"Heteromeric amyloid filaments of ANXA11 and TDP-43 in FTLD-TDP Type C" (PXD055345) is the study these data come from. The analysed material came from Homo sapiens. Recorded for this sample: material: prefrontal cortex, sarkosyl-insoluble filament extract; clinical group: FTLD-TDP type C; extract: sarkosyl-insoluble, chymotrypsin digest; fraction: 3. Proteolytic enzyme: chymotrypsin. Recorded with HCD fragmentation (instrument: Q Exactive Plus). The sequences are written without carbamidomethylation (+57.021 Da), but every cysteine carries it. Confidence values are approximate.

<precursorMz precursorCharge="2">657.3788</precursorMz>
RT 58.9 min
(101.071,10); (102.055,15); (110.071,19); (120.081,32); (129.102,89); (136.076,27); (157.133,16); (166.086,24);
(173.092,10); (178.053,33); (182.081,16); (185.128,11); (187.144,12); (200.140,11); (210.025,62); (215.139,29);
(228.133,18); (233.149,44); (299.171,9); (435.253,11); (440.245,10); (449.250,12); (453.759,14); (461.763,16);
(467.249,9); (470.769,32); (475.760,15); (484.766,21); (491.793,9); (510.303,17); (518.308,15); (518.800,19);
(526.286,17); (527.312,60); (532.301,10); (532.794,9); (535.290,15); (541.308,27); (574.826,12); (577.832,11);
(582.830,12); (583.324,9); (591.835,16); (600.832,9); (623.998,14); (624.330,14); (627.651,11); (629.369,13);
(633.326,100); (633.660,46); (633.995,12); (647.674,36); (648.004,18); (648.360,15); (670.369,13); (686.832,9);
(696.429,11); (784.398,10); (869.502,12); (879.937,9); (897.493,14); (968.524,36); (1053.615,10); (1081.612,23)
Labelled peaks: 233.149 = y2 +TL; 670.369 = b6; 784.398 = b7 +N; 897.493 = b8 +L; 449.250 = b8(2+); 968.524 = b9 +A; 484.766 = b9(2+); 1081.612 = b10 +I; 541.308 = b10(2+); 591.835 = b11(2+) +T; 215.139 = y2-18; 440.245 = b8-18(2+); 475.760 = b9-18(2+); 532.301 = b10-18(2+); 532.794 = b10-17(2+); 582.830 = b11-18(2+); 583.324 = b11-17(2+); 102.055 = a1; 173.092 = a2; 1053.615 = a10; 299.171 = int(NLA)
Suggested sequence: EANRAKNLAITL [high, 99%]
Modified residues: none | Formula: C56H100N18O18 | Monoisotopic mass: 1312.7463 Da | Bond coverage: 6 of 11 | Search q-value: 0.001 | Residues whose order the peaks leave open: E1-K6